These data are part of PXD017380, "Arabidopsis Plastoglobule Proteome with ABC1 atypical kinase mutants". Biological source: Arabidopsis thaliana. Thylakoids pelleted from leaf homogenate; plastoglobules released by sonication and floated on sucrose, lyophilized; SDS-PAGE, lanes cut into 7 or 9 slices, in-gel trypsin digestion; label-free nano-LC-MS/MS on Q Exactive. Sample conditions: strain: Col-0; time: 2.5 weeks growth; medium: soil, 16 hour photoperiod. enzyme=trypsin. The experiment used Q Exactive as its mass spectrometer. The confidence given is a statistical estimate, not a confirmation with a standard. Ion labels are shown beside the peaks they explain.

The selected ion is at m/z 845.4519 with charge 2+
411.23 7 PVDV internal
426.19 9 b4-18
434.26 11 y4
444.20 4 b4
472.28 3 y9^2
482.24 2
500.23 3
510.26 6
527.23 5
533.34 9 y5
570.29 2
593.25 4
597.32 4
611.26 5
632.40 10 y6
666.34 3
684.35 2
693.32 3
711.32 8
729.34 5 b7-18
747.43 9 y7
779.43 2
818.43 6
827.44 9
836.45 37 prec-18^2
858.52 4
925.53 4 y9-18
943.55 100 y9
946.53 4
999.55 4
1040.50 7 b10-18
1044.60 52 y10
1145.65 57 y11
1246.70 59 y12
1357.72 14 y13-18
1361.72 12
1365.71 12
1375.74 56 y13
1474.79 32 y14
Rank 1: QSVETTTPVDVVSSLK - 99%
Formula: C72H124N18O28 | Calculated monoisotopic mass: 1688.8832 Da | Error: +3.5 ppm | Explained intensity: 83%